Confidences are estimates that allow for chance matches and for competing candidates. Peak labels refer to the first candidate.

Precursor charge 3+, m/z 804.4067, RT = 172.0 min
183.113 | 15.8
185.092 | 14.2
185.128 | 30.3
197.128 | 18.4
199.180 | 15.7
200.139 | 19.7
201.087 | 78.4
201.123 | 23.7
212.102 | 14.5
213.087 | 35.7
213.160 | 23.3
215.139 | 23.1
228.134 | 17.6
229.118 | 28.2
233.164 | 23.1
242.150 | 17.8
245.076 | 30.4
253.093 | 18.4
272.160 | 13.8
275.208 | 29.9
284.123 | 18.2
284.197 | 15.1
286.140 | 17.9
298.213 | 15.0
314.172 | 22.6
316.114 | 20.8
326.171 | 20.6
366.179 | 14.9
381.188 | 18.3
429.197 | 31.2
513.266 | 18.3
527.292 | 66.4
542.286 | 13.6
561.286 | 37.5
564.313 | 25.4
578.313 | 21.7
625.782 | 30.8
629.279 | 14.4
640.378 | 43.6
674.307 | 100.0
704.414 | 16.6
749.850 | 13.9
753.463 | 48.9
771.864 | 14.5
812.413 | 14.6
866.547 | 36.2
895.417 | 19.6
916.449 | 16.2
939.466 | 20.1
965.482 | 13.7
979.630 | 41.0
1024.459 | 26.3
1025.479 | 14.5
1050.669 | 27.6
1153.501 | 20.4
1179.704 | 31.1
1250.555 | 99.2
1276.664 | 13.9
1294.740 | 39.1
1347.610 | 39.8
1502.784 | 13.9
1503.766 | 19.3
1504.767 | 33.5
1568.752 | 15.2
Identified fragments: 564.313 is y4, 895.417 is y7, 1024.459 is y8, 1153.501 is y9, 1250.555 is y10, 625.782 is y10^2+, 1347.610 is y11, 674.307 is y11^2+, 228.134 is b3, 513.266 is b6, 200.139 is a3, 284.197 is int. GLL, 286.140 is int. DGL, 326.171 is int. IPD
Ranking:
1. AGVDGLLIPDLPPEESEDFLER, 90%
Formula: C107H167N25O38; Monoisotopic mass: 2410.1904 Da; Share of listed intensity explained: 28%; Source protein: Tryptophan synthase alpha chain (trpA, Q8KEZ7); Precursor neutral mass: 2410.198 Da; Order not fixed by the main ion series: A1-V3, D4-L6, L7-L11, S16-D18, F19-R22

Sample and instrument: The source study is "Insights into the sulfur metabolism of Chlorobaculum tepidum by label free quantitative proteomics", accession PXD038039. The sample was sourced from Chlorobaculum tepidum TLS. Recorded for this sample: material: whole cell lysate; time: 20 hours post incubation. Protease for the digest: trypsin. Precursor fragmentation: HCD.